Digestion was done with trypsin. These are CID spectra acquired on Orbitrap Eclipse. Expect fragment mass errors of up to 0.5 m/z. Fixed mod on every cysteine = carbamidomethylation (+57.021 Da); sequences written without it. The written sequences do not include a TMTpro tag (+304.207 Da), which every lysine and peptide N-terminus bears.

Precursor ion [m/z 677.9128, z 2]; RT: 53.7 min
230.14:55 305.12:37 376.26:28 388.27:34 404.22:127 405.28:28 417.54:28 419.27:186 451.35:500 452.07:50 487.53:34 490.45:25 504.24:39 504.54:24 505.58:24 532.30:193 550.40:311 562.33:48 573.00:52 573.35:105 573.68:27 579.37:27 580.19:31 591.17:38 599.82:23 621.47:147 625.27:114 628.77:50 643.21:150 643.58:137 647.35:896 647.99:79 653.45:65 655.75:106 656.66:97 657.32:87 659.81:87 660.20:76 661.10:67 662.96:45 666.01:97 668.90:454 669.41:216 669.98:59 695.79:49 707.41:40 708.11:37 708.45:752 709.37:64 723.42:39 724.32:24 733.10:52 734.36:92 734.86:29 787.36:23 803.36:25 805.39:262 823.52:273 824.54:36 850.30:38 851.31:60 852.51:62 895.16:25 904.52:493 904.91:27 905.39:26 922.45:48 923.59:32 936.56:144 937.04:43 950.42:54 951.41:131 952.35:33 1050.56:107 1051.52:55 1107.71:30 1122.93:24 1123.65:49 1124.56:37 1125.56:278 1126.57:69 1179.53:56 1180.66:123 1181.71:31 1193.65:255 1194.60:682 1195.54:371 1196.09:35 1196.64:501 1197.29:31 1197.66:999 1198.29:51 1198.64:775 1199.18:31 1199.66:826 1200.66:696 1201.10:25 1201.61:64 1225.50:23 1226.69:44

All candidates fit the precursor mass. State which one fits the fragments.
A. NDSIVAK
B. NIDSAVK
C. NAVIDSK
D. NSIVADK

Answer: B

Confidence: very strong
What each peak is: 419.27 is b1, 451.35 is y1, 532.30 is b2, 550.40 is y2, 621.47 is y3, 647.35 is b3, 668.90 is parent-H2O++, 708.45 is y4, 709.37 is y4 isotope, 734.36 is b4, 787.36 is b5-H2O, 805.39 is b5, 823.52 is y5, 824.54 is y5 isotope, 904.52 is b6, 936.56 is y6